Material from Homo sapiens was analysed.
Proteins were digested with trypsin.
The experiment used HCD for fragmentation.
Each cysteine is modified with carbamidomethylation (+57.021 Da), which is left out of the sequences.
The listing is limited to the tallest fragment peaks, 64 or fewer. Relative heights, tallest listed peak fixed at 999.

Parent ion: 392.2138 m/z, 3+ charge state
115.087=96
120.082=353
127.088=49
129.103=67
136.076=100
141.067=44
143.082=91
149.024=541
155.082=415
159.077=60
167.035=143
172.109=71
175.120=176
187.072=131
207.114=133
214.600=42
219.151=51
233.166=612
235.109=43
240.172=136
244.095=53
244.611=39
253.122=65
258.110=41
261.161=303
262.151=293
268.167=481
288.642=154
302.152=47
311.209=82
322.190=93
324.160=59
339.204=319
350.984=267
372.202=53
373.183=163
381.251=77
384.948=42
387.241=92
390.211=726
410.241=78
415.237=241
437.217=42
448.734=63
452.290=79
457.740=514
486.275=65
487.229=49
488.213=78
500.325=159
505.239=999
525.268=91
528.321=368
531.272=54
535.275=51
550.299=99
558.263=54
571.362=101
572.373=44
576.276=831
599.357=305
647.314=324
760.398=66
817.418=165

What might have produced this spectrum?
{"IFPGLAADQSR": "99%"}

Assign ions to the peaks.
AA-CO internal = 115.087 | imm F = 120.082 | PG-CO internal = 127.088 | AA internal = 143.082 | PG internal = 155.082 | AD-CO internal = 159.077 | y1 = 175.120 | AD internal = 187.072 | a2 = 233.166 | DQ internal = 244.095 | y4-NH3^2+ = 244.611 | y4^2+ = 253.122 | AAD internal = 258.110 | b2 = 261.161 | y2 = 262.151 | PGL internal = 268.167 | y5^2+ = 288.642 | FPG internal = 302.152 | y6^2+ = 324.160 | PGLA internal = 339.204 | y3-H2O = 372.202 | y3-NH3 = 373.183 | a4 = 387.241 | y3 = 390.211 | PGLAA internal = 410.241 | b4 = 415.237 | y9-H2O^2+ = 448.734 | y9^2+ = 457.740 | y4-H2O = 487.229 | y4-NH3 = 488.213 | a5 = 500.325 | y4 = 505.239 | PGLAAD internal = 525.268 | b5 = 528.321 | y10^2+ = 531.272 | y5-H2O = 558.263 | a6 = 571.362 | y5 = 576.276 | b6 = 599.357 | y6 = 647.314 | y7 = 760.398 | y8 = 817.418

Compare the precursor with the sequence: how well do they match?
m/z calculated: 392.2120. Resulting error: +4.5 ppm.

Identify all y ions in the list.
y1, y2, y3, y4, y5, y6, y7, y8, y9 and y10.

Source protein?
Beta-2-syntrophin (SNTB2, Q13425), residues 145 to 155.

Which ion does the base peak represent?
It is y4 at m/z 505.239: the last 4 residues (DQSR), charge 1+.